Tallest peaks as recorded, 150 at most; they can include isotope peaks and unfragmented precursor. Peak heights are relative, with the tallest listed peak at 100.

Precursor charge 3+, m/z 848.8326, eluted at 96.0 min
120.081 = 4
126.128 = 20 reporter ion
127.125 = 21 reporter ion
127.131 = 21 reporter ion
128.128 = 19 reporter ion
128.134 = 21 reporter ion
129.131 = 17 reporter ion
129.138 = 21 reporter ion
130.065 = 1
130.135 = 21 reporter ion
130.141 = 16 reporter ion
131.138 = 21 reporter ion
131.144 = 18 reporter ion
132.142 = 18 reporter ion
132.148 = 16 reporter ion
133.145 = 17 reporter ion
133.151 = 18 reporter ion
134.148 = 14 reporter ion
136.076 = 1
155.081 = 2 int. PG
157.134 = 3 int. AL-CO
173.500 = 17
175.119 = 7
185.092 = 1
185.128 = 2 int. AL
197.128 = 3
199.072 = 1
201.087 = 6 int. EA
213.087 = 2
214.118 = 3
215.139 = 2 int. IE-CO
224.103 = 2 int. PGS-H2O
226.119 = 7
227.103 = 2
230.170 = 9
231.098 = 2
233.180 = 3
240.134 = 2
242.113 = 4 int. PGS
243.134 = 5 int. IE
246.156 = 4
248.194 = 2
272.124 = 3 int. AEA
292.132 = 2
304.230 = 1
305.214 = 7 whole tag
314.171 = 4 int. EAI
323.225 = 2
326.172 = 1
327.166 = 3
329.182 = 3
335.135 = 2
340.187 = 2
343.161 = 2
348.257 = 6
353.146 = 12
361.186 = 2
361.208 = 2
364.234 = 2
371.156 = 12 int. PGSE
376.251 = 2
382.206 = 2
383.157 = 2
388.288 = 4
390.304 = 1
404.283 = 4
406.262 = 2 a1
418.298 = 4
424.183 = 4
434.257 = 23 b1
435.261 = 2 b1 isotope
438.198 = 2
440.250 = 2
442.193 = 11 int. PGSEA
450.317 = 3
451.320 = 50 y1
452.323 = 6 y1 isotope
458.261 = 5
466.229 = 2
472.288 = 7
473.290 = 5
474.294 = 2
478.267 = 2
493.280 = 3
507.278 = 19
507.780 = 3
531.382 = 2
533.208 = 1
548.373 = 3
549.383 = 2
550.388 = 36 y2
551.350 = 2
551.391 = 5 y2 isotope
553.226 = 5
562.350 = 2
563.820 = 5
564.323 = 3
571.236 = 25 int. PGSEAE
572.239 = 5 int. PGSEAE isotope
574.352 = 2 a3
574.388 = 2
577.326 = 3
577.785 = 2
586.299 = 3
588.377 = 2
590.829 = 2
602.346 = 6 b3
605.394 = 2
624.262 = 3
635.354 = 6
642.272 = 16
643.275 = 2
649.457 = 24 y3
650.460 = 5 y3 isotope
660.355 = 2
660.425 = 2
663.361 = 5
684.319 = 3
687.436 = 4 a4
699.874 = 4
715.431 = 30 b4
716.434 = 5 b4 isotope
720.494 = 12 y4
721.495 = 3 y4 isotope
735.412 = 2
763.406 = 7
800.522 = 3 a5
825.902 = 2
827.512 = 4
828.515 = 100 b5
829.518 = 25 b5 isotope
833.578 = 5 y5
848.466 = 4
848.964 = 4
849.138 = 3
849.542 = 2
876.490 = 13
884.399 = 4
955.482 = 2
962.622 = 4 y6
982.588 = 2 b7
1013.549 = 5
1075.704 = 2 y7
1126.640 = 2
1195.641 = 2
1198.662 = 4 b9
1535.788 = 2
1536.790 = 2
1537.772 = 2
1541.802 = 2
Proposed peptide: [TMTpro]-EPALLPGSEAEAIELAVVK[TMTpro] - secure
Theoretical neutral mass: 2543.4708 Da | Intensity explained: 69% | Backbone bonds with an ion: 13 of 18 | Neutral mass: 2543.476 Da

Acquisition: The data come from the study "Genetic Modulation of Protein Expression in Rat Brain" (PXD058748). Organism(s): Rattus norvegicus. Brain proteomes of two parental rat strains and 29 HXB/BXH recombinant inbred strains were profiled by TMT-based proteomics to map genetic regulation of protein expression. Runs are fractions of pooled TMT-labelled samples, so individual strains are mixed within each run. Recorded for this sample: material: whole brain. Enzyme used for proteolysis: trypsin. The instrument in this experiment was Orbitrap Fusion; ions were fragmented by HCD.